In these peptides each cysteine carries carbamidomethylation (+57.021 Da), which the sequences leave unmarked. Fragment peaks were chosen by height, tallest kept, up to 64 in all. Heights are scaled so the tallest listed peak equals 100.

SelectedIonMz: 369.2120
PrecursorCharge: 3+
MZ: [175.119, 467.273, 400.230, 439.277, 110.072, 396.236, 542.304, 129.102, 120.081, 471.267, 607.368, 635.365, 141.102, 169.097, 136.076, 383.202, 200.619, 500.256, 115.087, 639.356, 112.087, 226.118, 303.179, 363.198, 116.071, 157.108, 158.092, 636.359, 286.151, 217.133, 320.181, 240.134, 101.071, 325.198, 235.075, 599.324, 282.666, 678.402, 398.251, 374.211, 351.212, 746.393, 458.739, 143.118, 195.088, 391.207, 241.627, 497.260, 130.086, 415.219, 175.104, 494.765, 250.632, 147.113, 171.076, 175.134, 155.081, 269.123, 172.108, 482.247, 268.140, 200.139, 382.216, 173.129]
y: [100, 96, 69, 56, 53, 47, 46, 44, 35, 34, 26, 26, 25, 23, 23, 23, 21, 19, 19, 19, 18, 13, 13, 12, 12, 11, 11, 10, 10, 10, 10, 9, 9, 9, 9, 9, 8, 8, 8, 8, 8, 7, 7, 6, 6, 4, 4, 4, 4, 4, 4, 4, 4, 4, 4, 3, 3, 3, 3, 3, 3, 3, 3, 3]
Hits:
1. RPAAAPAAPQR, almost certain, 99%
Modifications: none; Chemical formula: C47H80N18O13; Theoretical neutral mass: 1104.6152 Da; Precursor mass error: -1.0 ppm; Cleavages seen: 8 of 10; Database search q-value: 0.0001; Source protein: PWI domain-containing protein (NCU06959, Q7SAJ0); Residues: 580-590; Order taken from the database: R1-A3
Peak assignments:
immonium Q 101.071
immonium R-NH3 112.087
PA-CO internal 141.102
y1-H2O+ 157.108
y1-NH3+ 158.092
PA internal 169.097
y1+ 175.119
y3++ 200.619
PQ internal 226.118
PAA internal 240.134
b6++ 282.666
y2-NH3+ 286.151
y2+ 303.179
y6++ 320.181
b3+ 325.198
y3-NH3+ 383.202
b4+ 396.236
y3+ 400.230
a5+ 439.277
b5+ 467.273
y4+ 471.267
y5+ 542.304
a7+ 607.368
b7+ 635.365
y6+ 639.356

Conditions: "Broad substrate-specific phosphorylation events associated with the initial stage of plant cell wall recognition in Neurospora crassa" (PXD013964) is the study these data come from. The sample was prepared from Neurospora crassa. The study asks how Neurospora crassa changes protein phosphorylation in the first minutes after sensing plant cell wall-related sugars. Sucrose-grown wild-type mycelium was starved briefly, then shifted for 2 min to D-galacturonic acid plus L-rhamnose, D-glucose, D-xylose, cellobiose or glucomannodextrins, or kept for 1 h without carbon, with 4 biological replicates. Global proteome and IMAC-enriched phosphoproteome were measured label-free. Conditions of this sample: strain: FGSC 2489; genotype: wild type; medium: Vogel's salts, pre-grown on 2% sucrose; treatment: glucomannodextrins; dose: 2 mM; time: 2 minute. Proteolysis: trypsin. Run on Q Exactive.